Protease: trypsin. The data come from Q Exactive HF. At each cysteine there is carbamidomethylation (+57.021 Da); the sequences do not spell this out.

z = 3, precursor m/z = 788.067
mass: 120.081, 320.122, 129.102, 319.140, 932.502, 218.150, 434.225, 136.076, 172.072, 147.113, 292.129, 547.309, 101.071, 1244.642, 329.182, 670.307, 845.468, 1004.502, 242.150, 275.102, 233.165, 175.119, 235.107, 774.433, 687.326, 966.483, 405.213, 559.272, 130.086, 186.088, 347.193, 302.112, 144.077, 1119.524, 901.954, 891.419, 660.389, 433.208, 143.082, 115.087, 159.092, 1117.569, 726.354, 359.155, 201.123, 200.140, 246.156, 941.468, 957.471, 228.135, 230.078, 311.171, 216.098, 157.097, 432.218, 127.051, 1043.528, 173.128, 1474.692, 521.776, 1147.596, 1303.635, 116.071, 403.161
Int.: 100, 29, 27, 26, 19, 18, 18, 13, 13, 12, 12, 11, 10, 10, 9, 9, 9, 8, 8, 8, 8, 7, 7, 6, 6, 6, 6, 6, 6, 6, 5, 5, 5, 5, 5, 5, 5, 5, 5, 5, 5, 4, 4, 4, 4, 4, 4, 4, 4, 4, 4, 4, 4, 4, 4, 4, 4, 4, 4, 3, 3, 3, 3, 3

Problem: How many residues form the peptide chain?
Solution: It has 22 residues.

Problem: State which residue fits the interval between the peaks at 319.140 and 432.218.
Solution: The gap is 113.078, which matches leucine or isoleucine (L/I), residue mass 113.084.

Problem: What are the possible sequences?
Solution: NGFIQSLKDDPSQSANLLSEAK, very high, 99%

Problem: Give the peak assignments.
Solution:
147.113,y1
218.150,y2
347.193,y3
434.225,y4
547.309,y5
660.389,y6
774.433,y7
845.468,y8
932.502,y9
1147.596,y11
1244.642,y12
1474.692,y14
901.954,y17^2
172.072,b2
319.140,b3
432.218,b4
129.102,y1-18
130.086,y1-17
200.140,y2-18
201.123,y2-17
329.182,y3-18
1043.528,y10-17
521.776,y10-18^2
957.471,y18-17^2
302.112,b3-17
144.077,a2
186.088,internal-AN
216.098,internal-QS
228.135,internal-NL
242.150,internal-IQ
359.155,internal-KDD
101.071,Imm-Q
120.081,Imm-F